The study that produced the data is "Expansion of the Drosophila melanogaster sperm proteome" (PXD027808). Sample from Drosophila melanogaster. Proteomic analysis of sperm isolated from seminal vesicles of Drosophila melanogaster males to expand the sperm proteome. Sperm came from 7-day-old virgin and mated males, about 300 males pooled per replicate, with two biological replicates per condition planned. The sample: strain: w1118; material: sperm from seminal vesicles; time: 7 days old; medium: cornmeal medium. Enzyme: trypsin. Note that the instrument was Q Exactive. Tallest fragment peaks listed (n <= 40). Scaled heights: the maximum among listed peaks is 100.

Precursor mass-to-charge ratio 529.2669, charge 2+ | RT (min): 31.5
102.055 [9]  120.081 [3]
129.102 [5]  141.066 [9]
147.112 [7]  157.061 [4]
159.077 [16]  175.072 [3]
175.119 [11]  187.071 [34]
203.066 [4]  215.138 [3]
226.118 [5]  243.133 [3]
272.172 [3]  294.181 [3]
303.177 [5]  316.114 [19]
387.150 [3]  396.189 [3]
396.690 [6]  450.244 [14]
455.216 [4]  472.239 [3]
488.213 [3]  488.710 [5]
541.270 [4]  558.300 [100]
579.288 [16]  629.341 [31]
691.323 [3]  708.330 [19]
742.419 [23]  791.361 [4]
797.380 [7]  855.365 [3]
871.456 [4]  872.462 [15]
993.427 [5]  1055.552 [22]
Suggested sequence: GEELAPQASR (very strong, 99%)
Error: -0.7 ppm
Share of listed intensity explained: 59%
From protein: LP24076p (nis, Q9VQ22)
Species: Drosophila melanogaster
Order not fixed by the main ion series: G1-E2, P6-S9
Fragment matches:
102.055 imm E
159.077 a2
175.119 y1
187.071 b2
215.138 internal EL-CO
226.118 internal PQ
243.133 internal EL
316.114 b3
541.270 y5-NH3
558.300 y5
629.341 y6
742.419 y7
871.456 y8
Apparently also in the isolation window: SDM(+15.99)EEFQR, 2+, precursor 529.22. Ions: b2 203.066, y2 303.177, y3 450.244, y4 579.288, y5 708.330, y6 855.365